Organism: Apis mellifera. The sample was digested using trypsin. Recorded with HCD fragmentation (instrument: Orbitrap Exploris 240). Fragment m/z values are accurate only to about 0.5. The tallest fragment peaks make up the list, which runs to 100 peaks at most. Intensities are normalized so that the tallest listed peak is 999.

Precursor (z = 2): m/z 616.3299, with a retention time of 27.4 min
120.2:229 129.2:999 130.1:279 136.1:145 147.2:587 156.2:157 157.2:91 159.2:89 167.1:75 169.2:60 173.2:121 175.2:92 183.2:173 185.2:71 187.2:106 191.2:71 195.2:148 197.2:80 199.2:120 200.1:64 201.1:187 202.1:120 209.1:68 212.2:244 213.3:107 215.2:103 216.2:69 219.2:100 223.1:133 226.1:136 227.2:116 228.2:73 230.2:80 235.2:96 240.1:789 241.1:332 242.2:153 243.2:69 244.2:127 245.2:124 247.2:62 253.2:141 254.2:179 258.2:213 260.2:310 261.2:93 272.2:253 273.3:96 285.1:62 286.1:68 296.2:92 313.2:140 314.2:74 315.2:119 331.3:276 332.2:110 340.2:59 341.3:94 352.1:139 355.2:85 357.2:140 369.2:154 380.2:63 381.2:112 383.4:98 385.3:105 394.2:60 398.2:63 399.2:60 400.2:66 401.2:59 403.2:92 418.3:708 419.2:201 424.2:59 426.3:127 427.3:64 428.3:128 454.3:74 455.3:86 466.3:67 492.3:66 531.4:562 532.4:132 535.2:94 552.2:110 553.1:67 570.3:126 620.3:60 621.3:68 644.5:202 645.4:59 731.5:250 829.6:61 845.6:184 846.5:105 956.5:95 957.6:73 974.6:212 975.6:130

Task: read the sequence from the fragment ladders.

The precursor, m/z 616.3299 with charge state 2+, has neutral mass 1230.645 Da.

y series, C-terminal end first, starting from the mass of water plus a proton (19.018):
y1 147.2: +128.2 = K/Q
y2 260.2: +113.0 = L/I
y3 331.3: +71.1 = A
y4 418.3: +87.0 = S
y5 531.4: +113.1 = L/I
y6 644.5: +113.1 = L/I
y7 731.5: +87.0 = S
y8 845.6: +114.1 = N
y9 974.6: +129.0 = E
From the end of the y ladder to the whole peptide (MH+): 257.1 = a gap, perhaps A + W, or E + K/Q, or R + T

The steps fix (257.1 Da)ENSLLSAL(K/Q), where a mass stands for residues that they leave open. L = Leu or Ile.

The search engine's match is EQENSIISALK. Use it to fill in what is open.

257.1: EQ, 257.101 by calculation
The whole peptide comes to 1230.646 Da, against 1230.645 measured.

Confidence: 0.99
Peak annotations: y1 (147.2), y2 (260.2), y3 (331.3), y4 (418.3), y5 (531.4), y6 (644.5), y7 (731.5), y8 (845.6), y9 (974.6), b2 (258.2), y1-H2O (129.2), b2-H2O (240.1), b3-H2O (369.2), b5-H2O (570.3), a2 (230.2), y4 iso1 (419.2), y5 iso1 (532.4), y6 iso1 (645.4), y8 iso1 (846.5), y9 iso1 (975.6)